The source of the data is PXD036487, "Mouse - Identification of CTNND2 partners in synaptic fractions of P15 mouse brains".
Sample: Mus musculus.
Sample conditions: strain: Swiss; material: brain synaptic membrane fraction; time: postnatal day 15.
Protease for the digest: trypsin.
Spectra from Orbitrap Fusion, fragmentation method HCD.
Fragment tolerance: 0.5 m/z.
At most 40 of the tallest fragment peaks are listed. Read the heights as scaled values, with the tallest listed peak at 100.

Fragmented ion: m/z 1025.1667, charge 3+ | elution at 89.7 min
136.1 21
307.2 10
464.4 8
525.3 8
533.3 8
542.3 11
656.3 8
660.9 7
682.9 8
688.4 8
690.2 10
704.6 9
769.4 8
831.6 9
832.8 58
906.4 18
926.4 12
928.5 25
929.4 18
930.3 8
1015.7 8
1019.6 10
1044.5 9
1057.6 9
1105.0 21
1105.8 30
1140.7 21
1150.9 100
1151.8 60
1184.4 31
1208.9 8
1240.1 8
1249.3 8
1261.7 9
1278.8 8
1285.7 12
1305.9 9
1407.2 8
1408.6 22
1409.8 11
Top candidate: GGGYENESAYPNAELIFLEIHNIHVMR, 0.90
Chemical formula: C137H205N37O42S; Intensity explained: 35%; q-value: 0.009; Species: Mus musculus; Order taken from the database: G1-E5, N6-E7, P11-I16, L18-E19, N22-I23, H24-R27
Annotation: imm Y (136.1) | a4 (307.2) | b5 (464.4) | y4-NH3 (525.3) | y4 (542.3) | y17^3 (682.9) | b7-NH3 (690.2) | y6 (769.4) | y7 (906.4) | y8 (1019.6) | y18^2 (1105.0) | y19^2 (1140.7) | y20^2 (1184.4) | y10 (1261.7) | y22^2 (1305.9) | y11 (1408.6) | y11 13C (1409.8)